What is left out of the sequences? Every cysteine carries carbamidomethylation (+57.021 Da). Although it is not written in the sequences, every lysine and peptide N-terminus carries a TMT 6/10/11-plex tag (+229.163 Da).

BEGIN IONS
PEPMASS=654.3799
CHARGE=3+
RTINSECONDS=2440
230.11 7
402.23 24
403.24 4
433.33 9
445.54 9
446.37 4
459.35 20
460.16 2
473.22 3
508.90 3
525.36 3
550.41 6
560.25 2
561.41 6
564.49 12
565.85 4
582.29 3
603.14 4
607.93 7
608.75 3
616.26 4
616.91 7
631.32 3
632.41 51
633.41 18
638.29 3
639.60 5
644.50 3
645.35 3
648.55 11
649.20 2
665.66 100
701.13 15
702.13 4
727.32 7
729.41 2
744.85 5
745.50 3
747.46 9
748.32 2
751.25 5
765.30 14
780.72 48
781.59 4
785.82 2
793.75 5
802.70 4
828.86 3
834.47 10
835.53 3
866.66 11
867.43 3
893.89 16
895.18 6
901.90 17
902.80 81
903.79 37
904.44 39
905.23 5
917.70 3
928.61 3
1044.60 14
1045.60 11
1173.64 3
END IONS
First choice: GDASKPLSDAQGK
Certainty: confident, 99%
Lower-ranked matches: none
PTMs: only the fixed ones | Calculated mass: 1960.1198 Da | Backbone bonds with an ion: 9 of 12 | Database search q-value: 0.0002 | Protein's organism: Homo sapiens | Neutral mass: 1960.118 Da
Fragment ions: 402.23 [b(2)], 403.24 [b(2) M+1], 433.33 [y(2)], 459.35 [b(5)^2], 473.22 [b(3)], 560.25 [b(4)], 561.41 [y(3)], 564.49 [b(7)^2], 607.93 [b(8)^2], 632.41 [y(4)], 633.41 [y(4) M+1], 648.55 [prec-18^3], 665.66 [b(9)^2], 701.13 [b(10)^2], 729.41 [y(5)-18], 747.46 [y(5)], 748.32 [y(5) M+1], 765.30 [b(11)^2], 780.72 [y(11)^2], 834.47 [y(6)], 835.53 [y(6) M+1], 917.70 [b(5)], 1044.60 [y(8)], 1045.60 [y(8) M+1]

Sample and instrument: The sample was obtained from Homo sapiens. The sample: fraction: 2. Protein cleavage by trypsin. Mass spectrometer: Orbitrap Fusion Lumos. Fragmentation method: CID. Fragment masses are of low resolution, good to about 0.5 m/z.